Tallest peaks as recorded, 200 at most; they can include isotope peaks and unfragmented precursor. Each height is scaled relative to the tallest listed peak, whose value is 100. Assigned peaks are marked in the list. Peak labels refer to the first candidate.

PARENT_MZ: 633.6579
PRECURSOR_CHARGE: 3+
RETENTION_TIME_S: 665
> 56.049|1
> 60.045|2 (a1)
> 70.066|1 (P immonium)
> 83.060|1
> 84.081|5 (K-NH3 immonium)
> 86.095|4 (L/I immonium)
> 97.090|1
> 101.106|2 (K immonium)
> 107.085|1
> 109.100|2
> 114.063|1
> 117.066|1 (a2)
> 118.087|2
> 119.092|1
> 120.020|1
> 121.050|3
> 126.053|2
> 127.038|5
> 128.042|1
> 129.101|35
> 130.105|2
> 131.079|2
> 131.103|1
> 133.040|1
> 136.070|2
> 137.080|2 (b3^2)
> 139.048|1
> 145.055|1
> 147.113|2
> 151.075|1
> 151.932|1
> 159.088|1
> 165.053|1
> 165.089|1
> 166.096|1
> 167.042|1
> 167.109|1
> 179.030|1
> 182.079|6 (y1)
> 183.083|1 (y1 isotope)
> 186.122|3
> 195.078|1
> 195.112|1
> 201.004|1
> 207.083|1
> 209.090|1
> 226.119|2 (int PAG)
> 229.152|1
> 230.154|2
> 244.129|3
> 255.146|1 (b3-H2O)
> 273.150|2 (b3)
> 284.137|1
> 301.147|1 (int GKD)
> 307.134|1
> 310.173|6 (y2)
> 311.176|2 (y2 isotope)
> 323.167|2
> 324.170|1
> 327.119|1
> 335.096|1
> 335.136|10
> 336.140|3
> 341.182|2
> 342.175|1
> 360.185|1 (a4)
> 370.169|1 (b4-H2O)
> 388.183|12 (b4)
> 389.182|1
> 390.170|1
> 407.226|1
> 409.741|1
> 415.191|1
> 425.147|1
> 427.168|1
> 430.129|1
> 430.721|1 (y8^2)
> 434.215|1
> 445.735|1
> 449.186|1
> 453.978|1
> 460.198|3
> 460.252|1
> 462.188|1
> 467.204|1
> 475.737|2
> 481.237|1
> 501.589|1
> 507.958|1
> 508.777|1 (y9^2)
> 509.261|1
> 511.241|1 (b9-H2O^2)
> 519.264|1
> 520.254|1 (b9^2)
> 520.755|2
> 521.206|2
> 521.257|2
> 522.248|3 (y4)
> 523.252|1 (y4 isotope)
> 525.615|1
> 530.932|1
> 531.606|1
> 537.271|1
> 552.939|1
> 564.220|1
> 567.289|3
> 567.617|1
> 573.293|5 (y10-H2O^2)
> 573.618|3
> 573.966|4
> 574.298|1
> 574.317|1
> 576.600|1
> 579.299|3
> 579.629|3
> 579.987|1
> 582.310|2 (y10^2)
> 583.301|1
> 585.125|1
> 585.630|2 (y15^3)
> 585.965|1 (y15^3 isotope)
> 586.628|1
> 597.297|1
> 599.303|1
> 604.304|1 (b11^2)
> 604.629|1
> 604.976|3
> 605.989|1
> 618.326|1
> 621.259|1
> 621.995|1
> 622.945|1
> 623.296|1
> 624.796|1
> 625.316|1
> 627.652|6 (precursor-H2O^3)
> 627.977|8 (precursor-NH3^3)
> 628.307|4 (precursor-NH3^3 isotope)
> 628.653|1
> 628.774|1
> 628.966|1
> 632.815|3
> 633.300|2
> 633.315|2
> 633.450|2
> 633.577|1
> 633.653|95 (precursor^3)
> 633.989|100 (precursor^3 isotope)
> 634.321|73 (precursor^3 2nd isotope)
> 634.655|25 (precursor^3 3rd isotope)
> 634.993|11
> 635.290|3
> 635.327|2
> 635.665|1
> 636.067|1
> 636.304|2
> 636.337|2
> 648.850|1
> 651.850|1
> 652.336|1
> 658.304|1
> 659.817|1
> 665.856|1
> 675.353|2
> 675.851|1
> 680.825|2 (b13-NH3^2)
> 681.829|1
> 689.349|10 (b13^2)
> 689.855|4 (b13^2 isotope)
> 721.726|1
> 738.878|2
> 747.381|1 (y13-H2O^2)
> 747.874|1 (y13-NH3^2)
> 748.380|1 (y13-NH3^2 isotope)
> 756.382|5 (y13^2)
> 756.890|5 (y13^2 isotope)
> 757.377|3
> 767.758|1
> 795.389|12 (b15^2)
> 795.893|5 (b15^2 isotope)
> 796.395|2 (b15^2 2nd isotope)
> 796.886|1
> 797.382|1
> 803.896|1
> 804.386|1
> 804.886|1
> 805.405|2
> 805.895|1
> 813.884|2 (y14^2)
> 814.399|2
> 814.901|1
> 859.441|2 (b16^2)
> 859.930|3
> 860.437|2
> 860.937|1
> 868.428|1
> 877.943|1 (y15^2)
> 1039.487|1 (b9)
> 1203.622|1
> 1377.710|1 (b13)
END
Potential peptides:
  SGKDPNHFRPAGLPDKY (99%)
Chemical formula: C85H127N25O25; Calculated mass: 1897.9435 Da; Mass error: +4.4 ppm; Cleavages seen: 10 of 16; Observed mass: 1897.952 Da; Order not shown by the fragments: S1-G2, P5-H7, P10-A11, G12-L13, P14-D15

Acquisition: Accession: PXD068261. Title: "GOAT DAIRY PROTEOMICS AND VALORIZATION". The sample analysed here came from Capra hircus. Whey proteomes of goat colostrum, transitional milk and mature milk were compared to assess whether transitional milk could substitute for colostrum in feeding newborn kids. Five pooled samples per lactation stage were analysed by shotgun proteomics. Sample details: strain: Murciano-Granadina; material: mature milk whey; time: full lactation; method: reversed-phase LC-MS/MS, positive mode, Q-TOF. Digested with trypsin.